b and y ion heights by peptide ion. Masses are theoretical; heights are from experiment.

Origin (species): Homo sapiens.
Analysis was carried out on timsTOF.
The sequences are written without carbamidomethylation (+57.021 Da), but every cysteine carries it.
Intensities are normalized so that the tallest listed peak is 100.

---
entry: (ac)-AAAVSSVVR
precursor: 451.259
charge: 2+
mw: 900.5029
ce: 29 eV
peaks:
  - [185.092, 36, "b2"]
  - [442.230, 47, "b5"]
  - [460.288, 41, "y4"]
  - [547.320, 100, "y5"]
  - [646.388, 97, "y6"]
  - [717.425, 59, "y7"]
  - [788.462, 5, "y8"]

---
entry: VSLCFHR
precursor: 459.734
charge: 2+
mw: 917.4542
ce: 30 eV
peaks:
  - [312.178, 81, "y2"]
  - [459.246, 84, "y3"]
  - [460.222, 41, "b4"]
  - [607.291, 42, "b5"]
  - [619.277, 65, "y4"]
  - [732.361, 73, "y5"]
  - [819.393, 100, "y6"]

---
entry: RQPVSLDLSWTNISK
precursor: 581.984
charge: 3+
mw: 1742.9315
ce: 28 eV
peaks:
  - [455.261, 34, "b8 2+"]
  - [461.272, 47, "y4"]
  - [481.288, 31, "b4"]
  - [498.777, 49, "b9 2+"]
  - [562.320, 46, "y5"]
  - [568.320, 63, "b5"]
  - [642.341, 34, "b11 2+"]
  - [681.404, 36, "b6"]
  - [730.393, 21, "y13 2+"]
  - [748.399, 46, "y6"]
  - [796.431, 29, "b7"]
  - [835.431, 100, "y7"]
  - [909.515, 33, "b8"]
  - [948.515, 18, "y8"]
  - [996.547, 29, "b9"]

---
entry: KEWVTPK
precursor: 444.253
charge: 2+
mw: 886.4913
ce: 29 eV
peaks:
  - [244.166, 40, "y2"]
  - [345.213, 100, "y3"]
  - [444.224, 47, "b3"]
  - [444.282, 60, "y4"]
  - [543.293, 49, "b4"]
  - [630.361, 57, "y5"]
  - [644.340, 54, "b5"]
  - [741.393, 58, "b6"]
  - [759.404, 61, "y6"]

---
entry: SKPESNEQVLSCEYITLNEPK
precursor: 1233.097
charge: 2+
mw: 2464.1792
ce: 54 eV
peaks:
  - [373.208, 81, "y3"]
  - [487.251, 49, "y4"]
  - [701.383, 53, "y6"]
  - [900.406, 53, "b8"]
  - [999.474, 36, "b9"]
  - [1112.558, 66, "b10"]
  - [1466.720, 44, "y12"]
  - [1488.663, 100, "b13"]

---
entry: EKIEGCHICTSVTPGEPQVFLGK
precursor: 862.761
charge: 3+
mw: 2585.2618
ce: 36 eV
peaks:
  - [371.229, 72, "b3"]
  - [464.287, 51, "y4"]
  - [536.295, 55, "y10 2+"]
  - [586.819, 73, "y11 2+"]
  - [636.353, 53, "y12 2+"]
  - [658.292, 64, "b11 2+"]
  - [707.826, 100, "b12 2+"]
  - [758.350, 43, "b13 2+"]
  - [788.466, 57, "y7"]
  - [899.909, 27, "b16 2+"]
  - [967.467, 74, "b8"]
  - [974.531, 55, "y9"]
  - [1071.583, 55, "y10"]
  - [1127.497, 29, "b9"]
  - [1165.069, 55, "y21 2+"]
  - [1172.631, 27, "y11"]

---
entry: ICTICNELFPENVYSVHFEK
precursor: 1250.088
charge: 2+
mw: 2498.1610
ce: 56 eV
peaks:
  - [276.155, 100, "y2"]
  - [375.170, 98, "b3"]
  - [488.254, 67, "b4"]
  - [560.283, 39, "y4"]
  - [746.383, 41, "y6"]
  - [762.327, 92, "b6"]
  - [891.370, 29, "b7"]
  - [909.446, 72, "y7"]
  - [1004.454, 98, "b8"]
  - [1151.522, 66, "b9"]
  - [1251.600, 76, "y10"]
  - [1348.653, 22, "y11"]
  - [1495.722, 55, "y12"]

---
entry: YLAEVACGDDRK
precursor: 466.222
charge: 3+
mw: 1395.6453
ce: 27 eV
peaks:
  - [277.155, 33, "b2"]
  - [303.214, 30, "y2"]
  - [348.192, 25, "b3"]
  - [375.664, 56, "y6 2+"]
  - [411.182, 78, "y7 2+"]
  - [418.241, 59, "y3"]
  - [460.716, 54, "y8 2+"]
  - [477.234, 58, "b4"]
  - [525.238, 22, "y9 2+"]
  - [533.268, 54, "y4"]
  - [560.756, 49, "y10 2+"]
  - [576.303, 37, "b5"]
  - [590.289, 67, "y5"]
  - [617.298, 54, "y11 2+"]
  - [750.320, 100, "y6"]
  - [821.357, 82, "y7"]
  - [920.425, 34, "y8"]
  - [1049.468, 31, "y9"]
  - [1120.505, 12, "y10"]

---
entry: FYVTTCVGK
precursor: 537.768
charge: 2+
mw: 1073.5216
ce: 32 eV
peaks:
  - [204.134, 30, "y2"]
  - [303.203, 21, "y3"]
  - [311.139, 40, "b2"]
  - [463.233, 20, "y4"]
  - [564.281, 21, "y5"]
  - [665.329, 30, "y6"]
  - [764.397, 100, "y7"]
  - [927.460, 17, "y8"]

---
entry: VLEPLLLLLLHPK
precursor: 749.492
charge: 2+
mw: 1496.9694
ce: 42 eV
peaks:
  - [244.166, 28, "y2"]
  - [342.202, 100, "b3"]
  - [494.309, 26, "y4"]
  - [552.339, 35, "b5"]
  - [607.393, 52, "y5"]
  - [720.477, 86, "y6"]
  - [833.561, 27, "y7"]
  - [946.645, 84, "y8"]
  - [1059.729, 22, "y9"]
  - [1156.782, 50, "y10"]
  - [1285.824, 27, "y11"]

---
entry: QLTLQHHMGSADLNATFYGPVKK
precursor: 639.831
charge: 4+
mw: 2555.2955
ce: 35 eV
peaks:
  - [419.745, 18, "y7 2+"]
  - [471.329, 73, "y4"]
  - [528.350, 66, "y5"]
  - [602.798, 100, "b11 2+"]
  - [660.312, 85, "b12 2+"]
  - [691.414, 56, "y6"]
  - [721.399, 79, "b6"]
  - [809.394, 68, "b15 2+"]
  - [838.482, 98, "y7"]
  - [939.530, 89, "y8"]
  - [989.499, 36, "b8"]
  - [1010.567, 44, "y9"]
  - [1124.610, 83, "y10"]